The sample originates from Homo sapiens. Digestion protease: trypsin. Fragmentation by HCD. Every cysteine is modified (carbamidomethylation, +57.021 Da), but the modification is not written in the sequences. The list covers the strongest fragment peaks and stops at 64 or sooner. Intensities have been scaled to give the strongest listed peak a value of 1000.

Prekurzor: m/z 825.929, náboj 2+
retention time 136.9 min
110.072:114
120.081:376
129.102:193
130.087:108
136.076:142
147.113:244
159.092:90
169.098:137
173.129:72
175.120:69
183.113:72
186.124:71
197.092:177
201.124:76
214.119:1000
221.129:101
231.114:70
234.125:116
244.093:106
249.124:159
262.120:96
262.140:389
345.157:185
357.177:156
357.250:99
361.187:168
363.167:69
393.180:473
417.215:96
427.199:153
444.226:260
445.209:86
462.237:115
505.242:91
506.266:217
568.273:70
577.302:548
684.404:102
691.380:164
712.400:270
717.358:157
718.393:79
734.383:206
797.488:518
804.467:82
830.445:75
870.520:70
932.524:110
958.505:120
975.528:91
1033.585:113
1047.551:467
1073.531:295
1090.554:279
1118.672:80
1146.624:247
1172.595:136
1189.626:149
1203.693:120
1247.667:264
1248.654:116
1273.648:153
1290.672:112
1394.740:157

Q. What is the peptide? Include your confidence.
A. VNFTVDQIR(cit)AIMDK
How sure: 0.99

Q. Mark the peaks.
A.
ion	m/z
immonium F	120.081
y1-H2O	129.102
y1-NH3	130.087
y1	147.113
int TV-CO	173.129
int TV-H2O	183.113
a2	186.124
b2-NH3	197.092
int TV	201.124
b2	214.119
int FT-CO	221.129
int FT-H2O	231.114
int NF-CO	234.125
int DQ	244.093
int FT	249.124
int NF	262.120
y2	262.140
int NFT-H2O	345.157
int DQI	357.177
b3	361.187
int NFT	363.167
y3	393.180
b4-H2O	444.226
b4-NH3	445.209
b4	462.237
y4	506.266
y5	577.302
y6-NH3	717.358
y6	734.383
y7-NH3	830.445
y8-NH3	958.505
y8	975.528
y9-NH3	1073.531
y9	1090.554
y10-NH3	1172.595
y10	1189.626
y11-NH3	1273.648
y11	1290.672